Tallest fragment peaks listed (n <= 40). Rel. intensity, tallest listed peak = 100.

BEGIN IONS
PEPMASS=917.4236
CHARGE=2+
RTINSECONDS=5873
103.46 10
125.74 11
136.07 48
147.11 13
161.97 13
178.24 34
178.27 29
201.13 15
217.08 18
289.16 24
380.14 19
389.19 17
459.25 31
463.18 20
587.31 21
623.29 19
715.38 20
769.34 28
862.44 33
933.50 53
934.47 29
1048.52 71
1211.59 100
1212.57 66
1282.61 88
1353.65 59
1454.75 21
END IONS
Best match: TDYTAAYDAFQQAVNR
Conf.: confident, 99%
Modifications: none; Elemental formula: C80H116N22O28; Error: -0.2 ppm; Intensity explained: 59%; Order not shown by the fragments: T1-D2, Y3-T4, Q11-V14, N15-R16
Peak identities:
136.07	Imm-Y
217.08	b2
289.16	y2
463.18	b4-H2O
715.38	y6
862.44	y7
933.50	y8
1048.52	y9
1211.59	y10
1282.61	y11
1353.65	y12

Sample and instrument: The sample: organism: Saccharomyces cerevisiae. The peptides come from proteins digested with trypsin. Which fragmentation method? HCD.